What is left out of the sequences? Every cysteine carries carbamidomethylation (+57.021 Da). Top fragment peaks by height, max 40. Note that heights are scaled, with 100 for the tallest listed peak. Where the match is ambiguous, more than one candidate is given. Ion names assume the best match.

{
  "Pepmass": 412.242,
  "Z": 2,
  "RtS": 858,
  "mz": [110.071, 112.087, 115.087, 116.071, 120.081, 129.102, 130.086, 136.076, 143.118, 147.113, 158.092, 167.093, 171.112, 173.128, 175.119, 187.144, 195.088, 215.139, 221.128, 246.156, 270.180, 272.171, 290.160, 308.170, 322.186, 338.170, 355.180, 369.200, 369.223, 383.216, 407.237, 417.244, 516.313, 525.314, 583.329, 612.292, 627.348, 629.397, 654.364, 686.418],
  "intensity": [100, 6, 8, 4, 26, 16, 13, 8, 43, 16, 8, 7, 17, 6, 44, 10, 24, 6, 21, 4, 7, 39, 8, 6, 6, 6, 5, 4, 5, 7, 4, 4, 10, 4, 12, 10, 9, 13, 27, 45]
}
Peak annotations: immonium H = 110.071 | immonium R-NH3 = 112.087 | GL-CO internal = 143.118 | y1-NH3 = 158.092 | a2 = 167.093 | GL internal = 171.112 | y1 = 175.119 | b2 = 195.088 | GLV internal = 270.180 | b3-H2O = 290.160 | b3 = 308.170 | b4 = 407.237 | y3 = 417.244 | y4 = 516.313 | y5 = 629.397 | y6 = 686.418
Candidate: HGLVIER
Confidence: 99%
Lower-ranked matches: none found
Modified residues: none
Formula: C36H62N12O10
Matched intensity: 56%
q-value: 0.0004
Neutral mass: 822.469 Da
Specificity: one end was not made by the enzyme
Order taken from the database: I5-E6

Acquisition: The peptides result from digestion with trypsin. Instrument used: Q Exactive. Fragmentation used: HCD.